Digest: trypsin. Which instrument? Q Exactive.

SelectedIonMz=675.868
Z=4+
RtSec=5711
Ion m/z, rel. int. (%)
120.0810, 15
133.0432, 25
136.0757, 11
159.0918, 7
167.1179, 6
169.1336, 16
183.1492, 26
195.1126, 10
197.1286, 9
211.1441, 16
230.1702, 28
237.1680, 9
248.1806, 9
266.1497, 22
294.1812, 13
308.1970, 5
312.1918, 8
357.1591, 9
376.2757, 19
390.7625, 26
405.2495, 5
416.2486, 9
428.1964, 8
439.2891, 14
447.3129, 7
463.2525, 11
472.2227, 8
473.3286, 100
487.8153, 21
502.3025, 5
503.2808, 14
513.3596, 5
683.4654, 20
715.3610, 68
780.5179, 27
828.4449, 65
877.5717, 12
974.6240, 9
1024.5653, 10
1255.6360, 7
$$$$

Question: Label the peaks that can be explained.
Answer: 376.2757 y1, 473.3286 y2, 237.1680 y2(2+), 683.4654 y4, 780.5179 y5, 390.7625 y5(2+), 877.5717 y6, 439.2891 y6(2+), 974.6240 y7, 487.8153 y7(2+), 416.2486 b1, 503.2808 b2, 715.3610 b4, 828.4449 b5, 1024.5653 b7, 1255.6360 b9, 167.1179 int(PP-CO), 169.1336 int(PV-CO), 183.1492 int(LP-CO), 195.1126 int(PP), 197.1286 int(PV), 211.1441 int(LP), 294.1812 int(PIT-H2O), 308.1970 int(PPI), 312.1918 int(PIT), 357.1591 int(PVC(+57.02)), 405.2495 int(PPPI), 428.1964 int(PVC(+57.02)A), 472.2227 int(PITC(+57.02)), 502.3025 int(PPPPI), 133.0432 Imm-C(cam), 159.0918 Imm-W, 230.1702 cleaved tag

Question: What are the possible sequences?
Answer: (+229.16)-WSPDLPVC(+57.02)APITC(+57.02)PPPPIPK(+229.16) [90%]

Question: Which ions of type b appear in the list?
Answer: b1, b2, b4, b5, b7 and b9.

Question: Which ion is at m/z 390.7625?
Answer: For m/z 390.7625, the assignment is y5(2+): the last 5 residues (PPIPK), charge 2+.